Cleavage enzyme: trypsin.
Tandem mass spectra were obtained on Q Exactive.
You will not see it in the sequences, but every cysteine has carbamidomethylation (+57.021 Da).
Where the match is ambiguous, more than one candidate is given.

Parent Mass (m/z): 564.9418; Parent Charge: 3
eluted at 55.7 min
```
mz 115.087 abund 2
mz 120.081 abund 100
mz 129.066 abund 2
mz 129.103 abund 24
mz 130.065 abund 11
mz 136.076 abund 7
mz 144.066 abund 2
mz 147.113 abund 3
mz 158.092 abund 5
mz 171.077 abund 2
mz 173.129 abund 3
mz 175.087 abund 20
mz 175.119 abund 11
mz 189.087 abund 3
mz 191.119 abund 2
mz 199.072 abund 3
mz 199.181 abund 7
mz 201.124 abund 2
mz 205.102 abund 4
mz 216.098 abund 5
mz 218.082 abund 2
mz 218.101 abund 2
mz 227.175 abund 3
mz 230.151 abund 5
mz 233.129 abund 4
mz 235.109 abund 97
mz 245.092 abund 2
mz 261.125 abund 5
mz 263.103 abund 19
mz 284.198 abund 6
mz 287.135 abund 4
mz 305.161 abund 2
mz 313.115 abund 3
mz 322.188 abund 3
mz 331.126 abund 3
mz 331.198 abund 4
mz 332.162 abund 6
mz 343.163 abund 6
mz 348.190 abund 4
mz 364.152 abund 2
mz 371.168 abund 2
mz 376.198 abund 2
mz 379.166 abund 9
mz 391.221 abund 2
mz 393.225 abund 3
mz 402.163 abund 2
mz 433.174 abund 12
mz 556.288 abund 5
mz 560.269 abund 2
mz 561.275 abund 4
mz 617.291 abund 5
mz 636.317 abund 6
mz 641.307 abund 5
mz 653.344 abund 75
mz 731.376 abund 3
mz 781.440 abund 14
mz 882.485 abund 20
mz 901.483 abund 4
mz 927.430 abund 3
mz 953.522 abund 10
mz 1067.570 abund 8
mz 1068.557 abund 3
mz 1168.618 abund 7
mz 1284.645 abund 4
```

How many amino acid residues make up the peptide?
Its length is 14 residues.

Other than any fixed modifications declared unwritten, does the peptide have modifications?
No, nothing to report.

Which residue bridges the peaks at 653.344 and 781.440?
Observed 128.096, residue mass 128.095, matched to lysine (K).

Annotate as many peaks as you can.
120.081 [imm. F] | 235.109 [a2] | 653.344 [y5] | 882.485 [y7] | 263.103 [b2] | 781.440 [y6] | 175.119 [y1] | 953.522 [y8] | 1067.570 [y9] | 136.076 [imm. Y] | 1168.618 [y10] | 332.162 [internal PYA] | 636.317 [y5-NH3] | 216.098 [internal TN] | 158.092 [y1-NH3] | 556.288 [y4] | 261.125 [internal PY] | 230.151 [internal TK] | 287.135 [internal TNA] | 233.129 [internal PY-CO] | 393.225 [y3] | 331.126 [internal DTN] | 313.115 [internal DTN-H2O] | 322.188 [y2] | 245.092 [b2-H2O] | 364.152 [internal FDT] | 305.161 [y2-NH3] | 402.163 [internal DTNA] | 391.221 [y6^2] | 376.198 [y3-NH3]

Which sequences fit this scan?
1. DFFDTNATKPYAFR, 99%

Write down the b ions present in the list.
b2.